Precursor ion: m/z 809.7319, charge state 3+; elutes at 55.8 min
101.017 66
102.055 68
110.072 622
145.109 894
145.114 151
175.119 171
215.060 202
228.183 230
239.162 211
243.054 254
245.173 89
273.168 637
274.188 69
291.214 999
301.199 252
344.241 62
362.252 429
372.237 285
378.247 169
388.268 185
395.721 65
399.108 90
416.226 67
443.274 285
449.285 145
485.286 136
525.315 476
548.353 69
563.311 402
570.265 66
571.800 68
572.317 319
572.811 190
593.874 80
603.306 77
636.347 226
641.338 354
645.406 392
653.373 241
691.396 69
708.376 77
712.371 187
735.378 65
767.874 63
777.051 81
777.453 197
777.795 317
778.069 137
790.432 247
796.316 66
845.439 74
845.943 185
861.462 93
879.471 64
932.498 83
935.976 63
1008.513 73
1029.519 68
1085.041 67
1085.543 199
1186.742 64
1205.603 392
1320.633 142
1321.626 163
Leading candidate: (itraq4)-QVAES(ph)PK(itraq4)NGSEAAHQYAK(itraq4) (prob. 0.90)
Modifications: an iTRAQ 4-plex tag on the N-terminus, phosphorylation on S5, an iTRAQ 4-plex tag on K7 and an iTRAQ 4-plex tag on K18; Chemical formula: C93[13C]9H164N28[15N]3O35P; Monoisotopic mass: 2426.1957 Da; Mass error: -9.0 ppm; Explained intensity: 54%; Protein: Zinc fingers and homeoboxes protein 2 (Zhx2, Q8C0C0); Protein positions: 715-732
What each peak is: 291.214 -> y1 +K(itraq4), 362.252 -> y2 +A, 525.315 -> y3 +Y, 653.373 -> y4 +Q, 790.432 -> y5 +H, 395.721 -> y5^2, 861.462 -> y6 +A, 932.498 -> y7 +A, 1205.603 -> y10 +GSE, 603.306 -> y10^2, 273.168 -> b1 +(itraq4)-Q, 372.237 -> b2 +V, 443.274 -> b3 +A, 572.317 -> b4 +E, 274.188 -> y1-NH3, 636.347 -> y4-NH3, 641.338 -> b5-H3PO4, 245.173 -> a1, 344.241 -> a2, 102.055 -> imm. E, 110.072 -> imm. H, 145.109 -> intact tag

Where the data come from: The sample analysed here came from Mus musculus. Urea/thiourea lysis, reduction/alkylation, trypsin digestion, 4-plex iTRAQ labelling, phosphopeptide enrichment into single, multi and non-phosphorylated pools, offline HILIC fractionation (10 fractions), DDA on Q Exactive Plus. Conditions of this sample: material: primary astrocytes; extract: singly phosphorylated peptides; fraction: 2. Protein digestion was performed with trypsin.